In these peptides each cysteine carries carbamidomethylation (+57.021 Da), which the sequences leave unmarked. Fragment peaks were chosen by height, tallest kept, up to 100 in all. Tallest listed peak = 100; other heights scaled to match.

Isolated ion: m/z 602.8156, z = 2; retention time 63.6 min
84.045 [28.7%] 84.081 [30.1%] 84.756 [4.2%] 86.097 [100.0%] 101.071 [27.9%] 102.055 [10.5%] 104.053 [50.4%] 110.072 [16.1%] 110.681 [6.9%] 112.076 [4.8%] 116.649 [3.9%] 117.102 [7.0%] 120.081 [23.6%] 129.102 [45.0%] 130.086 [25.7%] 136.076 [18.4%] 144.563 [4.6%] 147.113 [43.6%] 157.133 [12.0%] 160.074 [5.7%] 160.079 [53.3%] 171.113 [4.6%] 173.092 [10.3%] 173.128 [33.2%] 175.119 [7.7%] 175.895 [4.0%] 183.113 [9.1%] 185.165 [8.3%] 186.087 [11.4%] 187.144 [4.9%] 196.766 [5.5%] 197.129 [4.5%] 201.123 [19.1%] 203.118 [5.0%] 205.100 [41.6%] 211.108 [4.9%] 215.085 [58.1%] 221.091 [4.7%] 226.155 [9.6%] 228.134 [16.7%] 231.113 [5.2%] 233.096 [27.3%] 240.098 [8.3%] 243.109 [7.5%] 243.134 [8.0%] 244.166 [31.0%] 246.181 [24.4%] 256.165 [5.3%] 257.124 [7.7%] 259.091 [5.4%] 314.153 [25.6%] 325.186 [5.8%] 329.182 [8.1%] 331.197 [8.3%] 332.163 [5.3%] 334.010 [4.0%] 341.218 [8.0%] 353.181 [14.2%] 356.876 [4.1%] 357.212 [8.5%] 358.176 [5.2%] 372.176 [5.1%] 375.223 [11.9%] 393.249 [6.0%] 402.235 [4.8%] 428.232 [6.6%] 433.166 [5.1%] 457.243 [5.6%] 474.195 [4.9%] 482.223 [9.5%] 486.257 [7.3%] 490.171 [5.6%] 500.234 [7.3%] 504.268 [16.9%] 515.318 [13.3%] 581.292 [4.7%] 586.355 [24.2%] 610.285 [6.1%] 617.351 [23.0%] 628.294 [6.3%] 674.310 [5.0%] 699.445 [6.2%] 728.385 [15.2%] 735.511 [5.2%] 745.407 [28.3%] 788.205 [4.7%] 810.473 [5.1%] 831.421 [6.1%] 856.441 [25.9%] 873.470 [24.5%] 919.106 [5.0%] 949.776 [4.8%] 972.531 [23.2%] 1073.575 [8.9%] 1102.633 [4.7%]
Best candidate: MTVQQLEEVK
Match probability: 99%
Source protein: phosphorylase kinase (phkg2, A0A8C4DN74)
Position in protein: 62-71
Order taken from the database: none
Marked peaks: y(1) (147.11); y(2) (246.18); y(3) (375.22); y(4) (504.27); y(5) (617.35); y(6) (745.41); y(7) (873.47); y(8) (972.53); y(9) (1073.58); b(2) (233.10); b(3) (332.16); y(1)-H2O (129.10); y(1)-NH3 (130.09); y(3)-H2O (357.21); y(4)-H2O (486.26); y(6)-NH3 (728.39); y(7)-NH3 (856.44); y(7)-H2O++ (428.23); b(2)-H2O (215.09); b(3)-H2O (314.15); a(2) (205.10); int. TV-CO (173.13); int. TV-H2O (183.11); int. TV (201.12); int. VQ (228.13); int. LE (243.13); int. QQ (257.12); int. EE (259.09); int. TVQ (329.18); int. LEE (372.18); int. TVQQ (457.24); int. QLEE (500.23); imm. E-H2O (84.05); imm. K-NH3 (84.08); imm. L/I (86.10); imm. Q (101.07); imm. E (102.06); imm. M (104.05)

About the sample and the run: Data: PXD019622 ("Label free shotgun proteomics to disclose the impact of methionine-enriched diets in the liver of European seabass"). Sample source (organism): Dicentrarchus labrax. Recorded for this sample: material: liver; time: 85 days of feeding. Digestion was done with trypsin. The instrument used was Q Exactive.